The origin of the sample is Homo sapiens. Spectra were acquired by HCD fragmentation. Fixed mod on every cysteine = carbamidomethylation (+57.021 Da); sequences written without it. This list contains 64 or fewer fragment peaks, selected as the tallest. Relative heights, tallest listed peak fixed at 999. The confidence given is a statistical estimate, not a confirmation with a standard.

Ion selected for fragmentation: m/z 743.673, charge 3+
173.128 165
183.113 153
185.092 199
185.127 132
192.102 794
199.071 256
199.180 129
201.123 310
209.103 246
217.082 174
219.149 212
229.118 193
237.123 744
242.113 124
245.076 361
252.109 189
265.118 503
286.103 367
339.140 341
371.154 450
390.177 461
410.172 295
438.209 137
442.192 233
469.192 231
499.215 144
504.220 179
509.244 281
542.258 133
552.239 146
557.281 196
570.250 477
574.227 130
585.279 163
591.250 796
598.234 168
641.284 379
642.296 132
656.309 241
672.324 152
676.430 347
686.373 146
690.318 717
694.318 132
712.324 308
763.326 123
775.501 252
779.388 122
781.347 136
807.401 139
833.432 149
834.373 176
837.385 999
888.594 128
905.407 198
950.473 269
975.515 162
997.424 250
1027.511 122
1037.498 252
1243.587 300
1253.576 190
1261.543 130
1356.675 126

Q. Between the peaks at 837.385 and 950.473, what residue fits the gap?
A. The residue mass of leucine or isoleucine (L/I) is 113.084, which matches the gap of 113.088.

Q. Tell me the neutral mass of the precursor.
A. 2227.997 Da, calculated as (m/z − 1.00728) × 3.

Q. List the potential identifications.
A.
1. YTPSGQ(deam)AGAAASESLFVSNHAY, 99%

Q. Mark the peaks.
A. a2 (237.123), int. PSG (242.113), b2 (265.118), int. SNH (339.140), int. PSGQ(deam) (371.154), y3 (390.177), int. VSNH (438.209), int. PSGQ(deam)A (442.192), int. PSGQ(deam)AG (499.215), y4 (504.220), y5-NH3 (574.227), y5 (591.250), y6 (690.318), b8 (763.326), b9 (834.373), y7 (837.385), b10 (905.407), y8 (950.473), y9 (1037.498), y11 (1253.576), b14-H2O (1261.543)

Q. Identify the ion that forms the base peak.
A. m/z 837.385 is identified as y7, representing the last 7 residues (FVSNHAY), charge 1+.

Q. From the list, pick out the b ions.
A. b2, b8, b9 and b10.

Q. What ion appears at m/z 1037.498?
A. The ion y9 gives the peak at m/z 1037.498; it corresponds to the last 9 residues (SLFVSNHAY), charge 1+.